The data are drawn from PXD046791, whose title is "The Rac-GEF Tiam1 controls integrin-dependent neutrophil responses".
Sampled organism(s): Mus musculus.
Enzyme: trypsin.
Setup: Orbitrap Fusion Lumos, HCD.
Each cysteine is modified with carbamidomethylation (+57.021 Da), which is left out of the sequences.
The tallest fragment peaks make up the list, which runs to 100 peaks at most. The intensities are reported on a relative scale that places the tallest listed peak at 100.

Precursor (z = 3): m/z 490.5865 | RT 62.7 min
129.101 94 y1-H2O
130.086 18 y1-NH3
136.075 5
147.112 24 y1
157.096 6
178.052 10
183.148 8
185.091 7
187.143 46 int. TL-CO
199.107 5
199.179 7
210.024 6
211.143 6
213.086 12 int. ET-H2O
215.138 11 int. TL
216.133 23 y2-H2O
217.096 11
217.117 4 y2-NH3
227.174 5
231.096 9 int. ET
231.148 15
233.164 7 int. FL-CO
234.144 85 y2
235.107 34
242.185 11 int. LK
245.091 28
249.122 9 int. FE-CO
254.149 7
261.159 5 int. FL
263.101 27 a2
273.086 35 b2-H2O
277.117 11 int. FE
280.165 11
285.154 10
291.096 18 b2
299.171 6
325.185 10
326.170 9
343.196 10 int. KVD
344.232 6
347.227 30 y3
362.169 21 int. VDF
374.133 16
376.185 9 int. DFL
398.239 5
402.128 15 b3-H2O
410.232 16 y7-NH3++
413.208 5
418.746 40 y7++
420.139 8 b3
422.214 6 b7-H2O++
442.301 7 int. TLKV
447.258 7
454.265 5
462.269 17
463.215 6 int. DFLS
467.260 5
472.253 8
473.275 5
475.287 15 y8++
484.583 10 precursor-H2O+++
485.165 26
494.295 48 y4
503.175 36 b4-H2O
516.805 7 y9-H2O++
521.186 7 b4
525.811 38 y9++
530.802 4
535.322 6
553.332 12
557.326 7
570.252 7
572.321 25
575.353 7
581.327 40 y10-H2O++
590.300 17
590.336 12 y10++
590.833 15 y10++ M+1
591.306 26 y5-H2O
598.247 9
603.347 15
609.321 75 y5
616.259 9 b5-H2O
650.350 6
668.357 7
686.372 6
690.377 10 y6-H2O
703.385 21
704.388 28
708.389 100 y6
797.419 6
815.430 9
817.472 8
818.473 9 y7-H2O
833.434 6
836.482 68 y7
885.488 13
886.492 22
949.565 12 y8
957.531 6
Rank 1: (+27.99)-DFETLKVDFLSK, probability 85%; alternatively another sequence or form, probability 15%
Chemical formula: C68H104N14O22
Share of listed intensity explained: 68%
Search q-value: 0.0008
Protein match: Glutathione S-transferase class-mu 26 kDa isozyme (P08515)
Location: 114-125
Species: Schistosoma japonicum